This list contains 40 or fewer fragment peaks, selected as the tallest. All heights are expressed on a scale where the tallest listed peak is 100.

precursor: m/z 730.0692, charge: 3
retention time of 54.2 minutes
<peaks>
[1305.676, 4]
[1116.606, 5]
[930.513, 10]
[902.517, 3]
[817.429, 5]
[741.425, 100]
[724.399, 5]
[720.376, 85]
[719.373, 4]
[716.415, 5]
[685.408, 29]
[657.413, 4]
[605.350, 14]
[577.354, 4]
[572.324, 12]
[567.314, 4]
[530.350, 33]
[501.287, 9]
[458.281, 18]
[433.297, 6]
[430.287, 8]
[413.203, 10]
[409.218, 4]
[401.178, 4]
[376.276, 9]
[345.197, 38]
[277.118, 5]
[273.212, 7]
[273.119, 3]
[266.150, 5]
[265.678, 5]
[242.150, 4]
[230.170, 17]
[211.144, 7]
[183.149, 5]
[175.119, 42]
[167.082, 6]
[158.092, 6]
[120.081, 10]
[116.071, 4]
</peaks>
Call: (tmt)-VGDAIPSVEVFEGEPGK(tmt) - highly likely
Modified residues: a TMT 6/10/11-plex tag on the N-terminus and a TMT 6/10/11-plex tag on K17 | Calculated monoisotopic mass: 2187.1829 Da | Bonds covered: 7 of 16 | Source protein: Peroxiredoxin-5, mitochondrial (Prdx5, P99029) | Residues: 54-70 | Protein's organism: Mus musculus | Precursor neutral mass: 2187.186 Da
Ions assigned: 120.081: imm F; 230.170: intact tag; 265.678: y3++; 376.276: y1; 413.203: internal PSVE; 433.297: y2; 501.287: b3; 530.350: y3; 572.324: b4; 657.413: a5; 685.408: b5; 716.415: y5; 724.399: precursor-NH3+++

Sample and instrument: Species sampled: Mus musculus. Recorded for this sample: strain: C57BL/6 background; material: tibialis anterior muscle; health: mixed: healthy and Duchenne muscular dystrophy models; time: 80 weeks of age; multiplexed genotypes: wild type, mdx, mdx52 (3 mice each); fraction: IEF fraction 18. The peptides come from proteins digested with trypsin. Spectra were recorded on Q Exactive using HCD fragmentation.